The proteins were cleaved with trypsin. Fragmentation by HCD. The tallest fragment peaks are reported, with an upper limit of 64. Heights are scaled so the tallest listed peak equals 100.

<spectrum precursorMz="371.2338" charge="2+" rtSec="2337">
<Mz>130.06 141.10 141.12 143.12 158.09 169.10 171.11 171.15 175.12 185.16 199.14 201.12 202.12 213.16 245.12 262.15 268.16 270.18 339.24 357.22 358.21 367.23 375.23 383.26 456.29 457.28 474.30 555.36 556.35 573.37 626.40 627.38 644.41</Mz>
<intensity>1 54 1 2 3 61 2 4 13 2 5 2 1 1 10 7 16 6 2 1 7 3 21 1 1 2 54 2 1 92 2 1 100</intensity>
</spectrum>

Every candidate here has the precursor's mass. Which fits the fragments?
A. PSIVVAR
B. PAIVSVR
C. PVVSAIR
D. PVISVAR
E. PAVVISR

E; PAVVISR. Looking at matched b and y ions, we get 2 for A, 4 for B, 2 for C, 2 for D and 9 for E.

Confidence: 0.99
Ions assigned: y1 (175.12) | y2 (262.15) | y3 (375.23) | y4 (474.30) | y5 (573.37) | y6 (644.41) | b2 (169.10) | b3 (268.16) | b4 (367.23) | y1-NH3 (158.09) | y2-NH3 (245.12) | y3-H2O (357.22) | y3-NH3 (358.21) | y4-H2O (456.29) | y4-NH3 (457.28) | y5-H2O (555.36) | y5-NH3 (556.35) | y6-H2O (626.40) | y6-NH3 (627.38) | a2 (141.10) | a4 (339.24) | internal-AV-CO (143.12) | internal-AV (171.11) | internal-VV-CO (171.15) | internal-VI-CO (185.16) | internal-VV (199.14) | internal-IS (201.12) | internal-VI (213.16) | internal-AVV (270.18) | internal-AVVI (383.26)